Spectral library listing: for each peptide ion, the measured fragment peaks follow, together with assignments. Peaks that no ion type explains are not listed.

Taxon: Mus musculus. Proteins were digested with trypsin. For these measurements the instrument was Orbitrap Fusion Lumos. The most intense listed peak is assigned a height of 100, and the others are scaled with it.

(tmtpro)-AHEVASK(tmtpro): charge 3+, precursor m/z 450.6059
110.071 : 55% [imm H]
305.214 : 28% [cleaved tag]
348.256 : 13% [a(1)]
376.251 : 80% [b(1)]
485.315 : 11% [a(2)]
513.310 : 100% [b(2)]
538.351 : 20% [y(2)]
609.388 : 22% [y(3)]
614.357 : 20% [a(3)]
642.352 : 47% [b(3)]
708.457 : 4% [y(4)]
723.417 : 4% [b(4)-H2O]
741.420 : 5% [b(4)]
Confidence: good, 90%

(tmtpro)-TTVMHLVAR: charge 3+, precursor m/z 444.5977
110.071 : 100% [imm H]
158.092 : 15% [y(1)-NH3]
175.119 : 64% [y(1)]
185.165 : 9% [LV-CO internal]
213.159 : 7% [LV internal]
223.155 : 18% [HL-CO internal]
229.129 : 18% [y(2)-NH3]
246.156 : 11% [y(2)]
251.150 : 22% [HL internal]
269.106 : 17% [MH internal]
305.214 : 40% [cleaved tag]
328.198 : 6% [y(3)-NH3]
345.224 : 39% [y(3)]
382.190 : 14% [MHL internal]
406.262 : 38% [b(1)]
458.308 : 81% [y(4)]
479.314 : 9% [a(2)]
489.299 : 31% [b(2)-H2O]
507.309 : 84% [b(2)]
578.339 : 8% [y(5)-NH3]
578.383 : 25% [a(3)]
588.367 : 17% [b(3)-H2O]
595.367 : 79% [y(5)]
606.378 : 62% [b(3)]
709.424 : 6% [a(4)]
726.408 : 36% [y(6)]
737.418 : 37% [b(4)]
825.475 : 10% [y(7)]
926.522 : 13% [y(8)]
Confidence: firm, 99%

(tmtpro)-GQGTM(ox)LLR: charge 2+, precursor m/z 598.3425
158.092 : 12% [y(1)-NH3]
175.119 : 55% [y(1)]
271.176 : 12% [y(2)-NH3]
288.203 : 6% [y(2)]
305.214 : 34% [cleaved tag]
362.235 : 10% [b(1)]
401.286 : 10% [y(3)]
462.299 : 21% [a(2)]
490.294 : 6% [b(2)]
547.314 : 8% [b(3)]
566.343 : 100% [precursor-CH4SO++]
620.368 : 7% [a(4)]
630.352 : 11% [b(4)-H2O]
631.340 : 6% [b(4)-NH3]
642.392 : 5% [y(6)-CH4SO]
648.363 : 18% [b(4)]
731.400 : 23% [b(5)-CH4SO]
795.398 : 10% [b(5)]
844.483 : 14% [b(6)-CH4SO]
Confidence: firm, 99%

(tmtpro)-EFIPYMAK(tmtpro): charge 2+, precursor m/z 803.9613
120.080 : 13% [imm F]
136.075 : 12% [imm Y]
233.128 : 10% [PY-CO internal]
261.123 : 18% [PY internal]
305.214 : 38% [cleaved tag]
392.163 : 10% [PYM internal]
406.261 : 13% [a(1)]
434.256 : 85% [b(1)]
451.319 : 58% [y(1)]
463.201 : 6% [PYMA internal]
522.356 : 16% [y(2)]
553.329 : 29% [a(2)]
581.324 : 100% [b(2)]
653.397 : 22% [y(3)]
666.413 : 28% [a(3)]
694.408 : 47% [b(3)]
816.457 : 4% [y(4)]
913.512 : 55% [y(5)]
926.528 : 6% [a(5)]
954.524 : 8% [b(5)]
1173.660 : 4% [y(7)]
Confidence: firm, 99%